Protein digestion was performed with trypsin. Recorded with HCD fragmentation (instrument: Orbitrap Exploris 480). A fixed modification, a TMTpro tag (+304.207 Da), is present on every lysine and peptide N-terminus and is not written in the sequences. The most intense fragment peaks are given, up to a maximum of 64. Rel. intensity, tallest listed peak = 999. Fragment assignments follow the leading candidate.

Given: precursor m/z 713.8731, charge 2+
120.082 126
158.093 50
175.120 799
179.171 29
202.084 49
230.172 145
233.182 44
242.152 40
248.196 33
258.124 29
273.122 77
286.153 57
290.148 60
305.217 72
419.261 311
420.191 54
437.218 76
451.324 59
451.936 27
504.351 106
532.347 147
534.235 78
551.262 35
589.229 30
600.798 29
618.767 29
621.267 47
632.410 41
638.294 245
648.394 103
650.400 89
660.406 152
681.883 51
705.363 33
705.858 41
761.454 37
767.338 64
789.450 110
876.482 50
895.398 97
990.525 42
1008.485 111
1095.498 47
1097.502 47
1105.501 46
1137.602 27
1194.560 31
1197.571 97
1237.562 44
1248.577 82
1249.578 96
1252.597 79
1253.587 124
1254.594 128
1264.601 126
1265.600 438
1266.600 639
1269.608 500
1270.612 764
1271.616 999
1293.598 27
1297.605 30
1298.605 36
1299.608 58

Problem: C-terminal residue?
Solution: The residue is arginine (R).

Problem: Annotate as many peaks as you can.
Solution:
175.120	y1+
290.148	y2+
437.218	y3+
551.262	y4+
638.294	y5+
767.338	y6+
895.398	y7+
1008.485	y8+
419.261	b1+
532.347	b2+
660.406	b3+
789.450	b4+
876.482	b5+
990.525	b6+
1137.602	b7+
158.093	y1-NH3+
273.122	y2-NH3+
420.191	y3-NH3+
534.235	y4-NH3+
621.267	y5-NH3+
504.351	a2+
632.410	a3+
761.454	a4+
705.363	p-NH3++
120.082	immonium F
305.217	intact tag
705.858	p-NH3++ isotope

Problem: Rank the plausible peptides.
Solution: NIQESNFDR
Estimated confidence: 99%

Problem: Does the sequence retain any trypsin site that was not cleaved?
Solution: Zero missed sites.